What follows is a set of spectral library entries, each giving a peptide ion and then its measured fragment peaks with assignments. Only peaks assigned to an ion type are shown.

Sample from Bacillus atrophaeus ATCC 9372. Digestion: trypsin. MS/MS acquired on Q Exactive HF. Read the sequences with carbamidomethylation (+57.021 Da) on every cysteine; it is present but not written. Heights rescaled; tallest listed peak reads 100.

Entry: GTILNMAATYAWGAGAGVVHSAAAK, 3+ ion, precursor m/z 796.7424
228.133 16 int(LN)
244.165 15 a3
254.149 89 b3-H2O
272.160 20 b3
317.127 17 int(NMA)
407.192 15 int(AATY)
482.265 15 b5-NH3
584.317 35 y6
641.336 20 y14++
683.380 22 y7
839.477 35 y9
844.430 20 y18++
879.937 16 y19++
910.498 14 y10
967.537 56 y11
1038.558 30 y12
1095.592 100 y13
1281.666 64 y14
1352.704 35 y15
1515.755 17 y16
Match confidence: 0.99

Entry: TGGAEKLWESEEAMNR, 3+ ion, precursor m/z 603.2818
131.081 40 a2
159.077 73 b2
159.091 49 immonium W
175.119 64 y1
216.098 27 b3
272.135 24 y2-NH3
289.162 51 y2
420.201 28 y3
491.237 82 y4
620.279 81 y5
749.320 52 y6
836.355 100 y7
965.395 63 y8
1151.468 54 y9
1264.564 42 y10
Match confidence: 0.99